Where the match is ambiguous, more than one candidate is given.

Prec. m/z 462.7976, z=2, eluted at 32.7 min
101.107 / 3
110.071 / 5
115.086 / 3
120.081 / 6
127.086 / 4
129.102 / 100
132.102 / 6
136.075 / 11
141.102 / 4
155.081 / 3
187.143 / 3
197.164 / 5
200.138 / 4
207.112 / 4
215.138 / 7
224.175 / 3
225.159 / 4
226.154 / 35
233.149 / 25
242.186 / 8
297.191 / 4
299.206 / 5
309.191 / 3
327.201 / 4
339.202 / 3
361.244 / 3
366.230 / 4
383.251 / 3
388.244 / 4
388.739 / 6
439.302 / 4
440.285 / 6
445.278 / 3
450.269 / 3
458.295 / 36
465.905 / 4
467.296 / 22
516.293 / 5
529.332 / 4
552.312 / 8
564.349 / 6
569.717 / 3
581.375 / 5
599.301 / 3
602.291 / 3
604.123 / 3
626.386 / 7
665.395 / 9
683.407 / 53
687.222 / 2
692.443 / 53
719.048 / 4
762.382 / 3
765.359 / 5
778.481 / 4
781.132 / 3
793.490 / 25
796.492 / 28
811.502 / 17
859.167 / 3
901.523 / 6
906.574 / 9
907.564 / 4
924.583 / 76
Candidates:
  KLGPAPKTL (prob. 99%)
Formula: C43H77N11O11; Monoisotopic mass: 923.5804 Da; Error: +0.3 ppm; Explained intensity: 66%; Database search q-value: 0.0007; Protein: Helicase-like transcription factor (HLTF, Q14527); Location: 170-178; Precursor neutral mass: 923.581 Da; Stretches of unproven order: none
Peak labels:
132.10	y1
233.15	y2
361.24	y3
458.30	y4
529.33	y5
626.39	y6
683.41	y7
796.49	y8
242.19	b2
299.21	b3
467.30	b5
564.35	b6
692.44	b7
793.49	b8
215.14	y2-H2O
440.29	y4-H2O
665.40	y7-H2O
778.48	y8-H2O
224.18	b2-H2O
225.16	b2-NH3
450.27	b5-NH3
388.24	b8-H2O++
388.74	b8-NH3++
101.11	a1
439.30	a5
924.58	precursor
127.09	int GP-CO
155.08	int GP
226.15	int PK
297.19	int APK
309.19	int PKT-H2O
327.20	int PKT
339.20	int LGPA

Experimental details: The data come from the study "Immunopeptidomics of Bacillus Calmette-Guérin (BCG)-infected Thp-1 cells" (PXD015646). Experimental condition: organism: Homo sapiens infected with Mycobacterium bovis BCG; strain: THP-1; material: macrophage-like cells (PMA-differentiated); treatment: infection with BCG-GFP; extract: HLA class I-bound peptides (W6/32 immunoprecipitation); fraction: pooled even HPLC fractions. Keep in mind that nobody digested this sample with a protease before measuring it. Recorded on Orbitrap Fusion Lumos.